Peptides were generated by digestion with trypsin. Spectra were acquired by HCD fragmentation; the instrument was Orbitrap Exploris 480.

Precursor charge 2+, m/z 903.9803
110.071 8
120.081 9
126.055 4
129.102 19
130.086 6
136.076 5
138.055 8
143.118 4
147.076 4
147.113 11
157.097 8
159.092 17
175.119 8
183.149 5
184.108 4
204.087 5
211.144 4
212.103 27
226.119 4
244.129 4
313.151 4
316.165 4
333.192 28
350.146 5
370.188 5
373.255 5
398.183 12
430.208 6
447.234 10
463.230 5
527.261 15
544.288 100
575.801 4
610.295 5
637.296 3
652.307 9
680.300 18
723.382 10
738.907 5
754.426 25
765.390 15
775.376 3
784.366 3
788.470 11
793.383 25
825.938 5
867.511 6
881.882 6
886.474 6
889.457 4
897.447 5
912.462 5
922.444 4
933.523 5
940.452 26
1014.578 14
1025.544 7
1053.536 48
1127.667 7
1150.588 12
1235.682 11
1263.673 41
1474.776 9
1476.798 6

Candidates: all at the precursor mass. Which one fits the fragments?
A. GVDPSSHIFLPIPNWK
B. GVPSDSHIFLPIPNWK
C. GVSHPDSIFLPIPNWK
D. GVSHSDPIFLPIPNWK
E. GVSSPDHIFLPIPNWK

E - GVSSPDHIFLPIPNWK. Number of matched b and y ions: 18 for A, 18 for B, 19 for C, 19 for D and 21 for E.

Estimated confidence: 99%
Ion assignments: 147.113 y1+ +K; 333.192 y2+ +W; 447.234 y3+ +N; 544.288 y4+ +P; 754.426 y6+ +PI; 867.511 y7+ +L; 1014.578 y8+ +F; 1127.667 y9+ +I; 1476.798 y12+ +PDH; 738.907 y12++; 825.938 y14++ +SS; 157.097 b2+ +GV; 244.129 b3+ +S; 680.300 b7+; 793.383 b8+ +I; 940.452 b9+ +F; 1053.536 b10+ +L; 1150.588 b11+ +P; 575.801 b11++; 1263.673 b12+ +I; 1474.776 b14+ +PN; 130.086 y1-NH3+; 316.165 y2-NH3+; 430.208 y3-NH3+; 527.261 y4-NH3+; 226.119 b3-H2O+; 313.151 b4-H2O+; 775.376 b8-H2O+; 922.444 b9-H2O+; 129.102 a2+; 652.307 a7+; 765.390 a8+; 912.462 a9+; 1025.544 a10+; 1235.682 a12+; 183.149 internal LP-CO; 184.108 internal PN-CO; 211.144 internal LP; 212.103 internal PN; 350.146 internal PDH; 398.183 internal PNW; 463.230 internal PDHI; 610.295 internal PDHIF; 723.382 internal PDHIFL; 110.071 imm(H); 120.081 imm(F); 159.092 imm(W)